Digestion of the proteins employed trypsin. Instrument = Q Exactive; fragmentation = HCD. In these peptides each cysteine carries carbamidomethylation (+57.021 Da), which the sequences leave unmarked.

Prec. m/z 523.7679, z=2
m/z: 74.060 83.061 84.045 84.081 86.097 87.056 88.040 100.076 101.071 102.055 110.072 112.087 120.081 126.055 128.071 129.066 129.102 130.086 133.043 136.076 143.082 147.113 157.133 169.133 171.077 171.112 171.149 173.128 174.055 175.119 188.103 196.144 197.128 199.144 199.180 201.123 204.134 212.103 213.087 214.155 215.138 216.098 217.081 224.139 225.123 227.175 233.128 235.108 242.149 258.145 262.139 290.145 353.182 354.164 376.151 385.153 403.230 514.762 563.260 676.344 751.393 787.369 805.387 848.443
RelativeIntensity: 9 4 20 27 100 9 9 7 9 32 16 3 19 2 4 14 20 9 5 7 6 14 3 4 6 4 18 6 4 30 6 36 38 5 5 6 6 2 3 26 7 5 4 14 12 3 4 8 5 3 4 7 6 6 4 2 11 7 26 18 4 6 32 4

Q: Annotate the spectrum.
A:
m/z 175.119: y1+
m/z 290.145: y2+
m/z 403.230: y3+
m/z 563.260: y4+
m/z 676.344: y5+
m/z 805.387: y6+
m/z 242.149: b2+
m/z 787.369: y6-H2O+
m/z 224.139: b2-H2O+
m/z 225.123: b2-NH3+
m/z 353.182: b3-H2O+
m/z 354.164: b3-NH3+
m/z 101.071: a1+
m/z 214.155: a2+
m/z 514.762: parent-H2O++
m/z 84.045: E-H2O immonium
m/z 86.097: L/I immonium
m/z 88.040: D immonium
m/z 102.055: E immonium
m/z 112.087: R-NH3 immonium
m/z 133.043: C(cam) immonium

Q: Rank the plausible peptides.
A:
1. QIELCLDR, almost certain

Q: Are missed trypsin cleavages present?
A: No missed sites.

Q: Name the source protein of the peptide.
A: Retinol binding protein 4 (RBP4, H0ZEM3), residues 196 to 203.